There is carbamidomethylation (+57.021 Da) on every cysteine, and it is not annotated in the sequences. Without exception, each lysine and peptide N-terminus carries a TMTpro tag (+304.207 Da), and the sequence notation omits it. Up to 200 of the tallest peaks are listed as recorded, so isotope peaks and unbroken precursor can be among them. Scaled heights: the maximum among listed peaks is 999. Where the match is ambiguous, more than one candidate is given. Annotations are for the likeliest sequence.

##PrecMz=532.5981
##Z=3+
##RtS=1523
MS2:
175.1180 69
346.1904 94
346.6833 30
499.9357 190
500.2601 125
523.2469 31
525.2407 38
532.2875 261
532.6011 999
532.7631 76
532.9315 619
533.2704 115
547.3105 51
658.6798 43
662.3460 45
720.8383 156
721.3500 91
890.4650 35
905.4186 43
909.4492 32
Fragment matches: y_1 +R 175.1180, y_5 547.3105, y_6 +D 662.3460, y_8 +QD 905.4186, b_3^2 +RDD 346.1904, b_6^2 +QDD 525.2407, parent^3 532.6011, parent^3 M+1 532.9315, parent^3 M+2 533.2704
First choice: RDDQDDVSSVR
Chance of being right: 0.90
Monoisotopic mass: 1594.7872 Da
Precursor mass error: -9.2 ppm
Intensity explained: 66%
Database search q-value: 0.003
Protein: La-related protein 1B (LARP1B, Q659C4)
Protein positions: 128-138
Organism: Homo sapiens
Measured neutral mass: 1594.772 Da

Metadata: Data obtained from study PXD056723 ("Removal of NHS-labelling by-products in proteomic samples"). The study's record names Homo sapiens and Bos taurus. Conditions of this sample: strain: Expi293; material: cell line tryptic peptides; treatment: Tris quench. Enzymatic digestion was performed using trypsin. MS2 spectra: HCD, acquired on Orbitrap Ascend.